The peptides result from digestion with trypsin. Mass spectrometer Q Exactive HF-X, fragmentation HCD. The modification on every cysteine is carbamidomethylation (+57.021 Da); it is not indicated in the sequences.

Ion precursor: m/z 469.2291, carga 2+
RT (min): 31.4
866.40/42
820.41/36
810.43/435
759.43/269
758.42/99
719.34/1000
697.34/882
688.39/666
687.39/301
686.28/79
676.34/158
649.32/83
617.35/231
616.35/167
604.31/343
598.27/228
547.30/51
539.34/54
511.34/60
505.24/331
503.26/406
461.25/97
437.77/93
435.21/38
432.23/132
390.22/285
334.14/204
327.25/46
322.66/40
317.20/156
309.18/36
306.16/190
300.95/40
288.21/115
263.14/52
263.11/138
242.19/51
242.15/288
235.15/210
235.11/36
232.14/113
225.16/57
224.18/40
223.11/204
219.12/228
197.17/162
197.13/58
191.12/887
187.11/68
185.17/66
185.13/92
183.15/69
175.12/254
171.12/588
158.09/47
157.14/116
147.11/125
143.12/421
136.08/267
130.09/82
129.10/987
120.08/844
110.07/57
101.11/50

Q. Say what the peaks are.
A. 175.12 y1 +R | 390.22 y3 +SQ | 505.24 y4 +D | 604.31 y5 +V | 719.34 y6 +D | 219.12 b2 +AF | 334.14 b3 +D | 158.09 y1-NH3 | 191.12 a2 | 120.08 imm. F

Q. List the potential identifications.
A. AFDVDSQR
Posterior probability: 99%
Apparently also in the isolation window: KIVYEMR (2+, m/z 469.77): 242.19 b2 | 306.16 y2 | 435.21 y3 | 598.27 y4 | 697.34 y5 | 810.43 y6